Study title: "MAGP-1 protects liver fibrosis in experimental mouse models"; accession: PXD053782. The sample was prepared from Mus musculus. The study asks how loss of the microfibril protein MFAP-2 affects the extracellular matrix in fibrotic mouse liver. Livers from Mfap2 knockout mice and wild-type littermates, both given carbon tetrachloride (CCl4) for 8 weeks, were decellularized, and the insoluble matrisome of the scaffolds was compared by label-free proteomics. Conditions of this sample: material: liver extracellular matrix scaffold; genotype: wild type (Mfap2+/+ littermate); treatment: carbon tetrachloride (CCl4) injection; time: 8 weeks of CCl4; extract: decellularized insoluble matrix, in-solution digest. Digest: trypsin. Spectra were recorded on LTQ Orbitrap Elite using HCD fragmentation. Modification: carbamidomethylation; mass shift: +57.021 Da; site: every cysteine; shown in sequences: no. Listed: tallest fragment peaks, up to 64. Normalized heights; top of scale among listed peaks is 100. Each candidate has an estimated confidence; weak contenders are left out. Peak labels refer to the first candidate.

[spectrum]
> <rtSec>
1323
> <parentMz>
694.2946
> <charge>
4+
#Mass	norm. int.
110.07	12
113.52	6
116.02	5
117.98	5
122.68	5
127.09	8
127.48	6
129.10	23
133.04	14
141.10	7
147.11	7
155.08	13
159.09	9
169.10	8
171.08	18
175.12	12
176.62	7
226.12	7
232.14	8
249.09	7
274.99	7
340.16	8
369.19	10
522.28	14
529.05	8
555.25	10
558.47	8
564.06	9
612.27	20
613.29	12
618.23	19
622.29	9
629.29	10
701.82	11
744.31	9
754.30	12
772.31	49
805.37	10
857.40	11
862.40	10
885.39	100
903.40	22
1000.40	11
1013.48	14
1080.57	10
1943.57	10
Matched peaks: 127.09 (int PG-CO) | 133.04 (Imm-C(cam)) | 155.08 (int PG) | 175.12 (y(1)) | 232.14 (y(2)) | 369.19 (b(3)) | 555.25 (b(5)) | 612.27 (b(6)) | 613.29 (y(11)-NH3++) | 618.23 (y(5)) | 701.82 (y(12)++) | 744.31 (a(7)) | 754.30 (b(7)-H2O) | 772.31 (b(7)) | 857.40 (a(8)) | 885.39 (b(8)) | 1000.40 (b(9)) | 1013.48 (y(9))
Putative peptide: RPDGEGCIDENECQTKPGICEN[Ammonia-loss]GR
ID confidence: toss-up
Other contenders: -
Measured neutral mass: 2773.149 Da